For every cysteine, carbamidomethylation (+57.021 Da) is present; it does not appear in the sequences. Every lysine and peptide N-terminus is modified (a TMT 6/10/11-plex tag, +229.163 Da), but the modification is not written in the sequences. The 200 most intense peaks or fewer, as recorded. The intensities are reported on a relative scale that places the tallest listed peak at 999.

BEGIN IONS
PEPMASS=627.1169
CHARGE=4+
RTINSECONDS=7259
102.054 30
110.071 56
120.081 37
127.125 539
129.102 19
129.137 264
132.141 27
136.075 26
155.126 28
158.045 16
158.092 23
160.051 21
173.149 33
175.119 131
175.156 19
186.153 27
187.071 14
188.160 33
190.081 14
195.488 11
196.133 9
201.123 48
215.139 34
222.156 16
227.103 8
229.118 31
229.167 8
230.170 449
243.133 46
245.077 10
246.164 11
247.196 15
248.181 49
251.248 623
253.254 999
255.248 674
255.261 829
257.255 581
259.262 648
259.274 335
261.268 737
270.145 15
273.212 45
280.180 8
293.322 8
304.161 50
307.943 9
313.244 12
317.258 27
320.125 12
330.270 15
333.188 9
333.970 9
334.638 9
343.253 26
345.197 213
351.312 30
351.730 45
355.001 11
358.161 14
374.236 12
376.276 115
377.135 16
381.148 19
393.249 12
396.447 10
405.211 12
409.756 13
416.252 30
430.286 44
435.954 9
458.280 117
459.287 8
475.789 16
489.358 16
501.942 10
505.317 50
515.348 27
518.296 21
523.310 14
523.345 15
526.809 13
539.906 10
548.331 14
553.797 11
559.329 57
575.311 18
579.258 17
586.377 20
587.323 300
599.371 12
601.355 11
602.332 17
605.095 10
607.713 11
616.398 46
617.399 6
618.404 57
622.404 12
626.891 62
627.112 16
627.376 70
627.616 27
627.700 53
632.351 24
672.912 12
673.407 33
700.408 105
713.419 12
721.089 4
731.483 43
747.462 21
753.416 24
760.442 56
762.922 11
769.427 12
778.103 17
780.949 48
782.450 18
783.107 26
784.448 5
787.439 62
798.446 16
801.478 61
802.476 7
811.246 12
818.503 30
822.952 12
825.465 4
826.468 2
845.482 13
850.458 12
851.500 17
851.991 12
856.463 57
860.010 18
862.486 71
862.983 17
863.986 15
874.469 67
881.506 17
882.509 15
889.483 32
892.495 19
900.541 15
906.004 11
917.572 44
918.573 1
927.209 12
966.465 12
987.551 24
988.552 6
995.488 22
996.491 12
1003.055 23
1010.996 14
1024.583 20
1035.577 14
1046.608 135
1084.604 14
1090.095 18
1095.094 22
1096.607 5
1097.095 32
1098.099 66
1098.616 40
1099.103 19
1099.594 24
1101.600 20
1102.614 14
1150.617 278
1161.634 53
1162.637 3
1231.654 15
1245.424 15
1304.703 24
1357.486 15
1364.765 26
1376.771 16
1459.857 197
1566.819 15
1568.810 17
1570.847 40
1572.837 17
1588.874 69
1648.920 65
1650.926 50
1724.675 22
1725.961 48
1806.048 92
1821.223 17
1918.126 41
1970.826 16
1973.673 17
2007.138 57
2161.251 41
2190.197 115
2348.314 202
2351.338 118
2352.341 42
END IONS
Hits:
  DLEISSLKDEVANTKR (secure, 99%)
Formula: C100[13C]12H192N25[15N]3O35
Theoretical neutral mass: 2504.4419 Da
Precursor mass error: -1.3 ppm
Cleavages seen: 13 of 15
Labelled peaks: [(127.125, "tag reporter"), (230.170, "whole tag"), (587.323, "b3"), (129.137, "tag reporter"), (345.197, "b1"), (1046.608, "y7"), (175.119, "y1"), (458.280, "b2"), (700.408, "b4"), (1806.048, "y12"), (1588.874, "b10"), (874.469, "b6"), (787.439, "b5"), (801.478, "y5-NH3"), (856.463, "b6-H2O"), (559.329, "a3"), (1161.634, "y8"), (616.398, "y3-NH3"), (917.572, "y6"), (430.286, "a2"), (2161.251, "y15"), (102.054, "imm. E"), (818.503, "y5"), (515.348, "y2-NH3"), (987.551, "b7"), (158.092, "y1-NH3"), (747.462, "y4"), (1024.583, "y14++"), (860.010, "y11++"), (851.500, "y11-NH3++"), (627.112, "parent++++"), (900.541, "y6-NH3"), (409.756, "y5++"), (769.427, "b5-H2O"), (374.236, "y4++"), (672.912, "b8++"), (459.287, "b2 M+1"), (802.476, "y5-NH3 M+1"), (617.399, "y3-NH3 M+1"), (988.552, "b7 M+1"), (721.089, "y15+++"), (1162.637, "y8 M+1"), (918.573, "y6 M+1")]

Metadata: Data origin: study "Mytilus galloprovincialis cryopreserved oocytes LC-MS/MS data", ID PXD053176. The sample under study is from Mytilus galloprovincialis. Protein extraction, acetone precipitation, TCEP reduction, iodoacetamide alkylation, trypsin digestion, TMT10plex labelling, multiplexing and pre-fractionation into 8 fractions; LC-ESI-MS/MS on an LTQ Orbitrap Elite. Experimental condition: material: oocytes; multiplexed conditions: seawater control, DMSO 1.5 M, ethylene glycol 1.5 M, each cryoprotectant with flash freezing or monitored slow freezing; fraction: 5. The protease here was trypsin. Instrument for these spectra: LTQ Orbitrap Elite.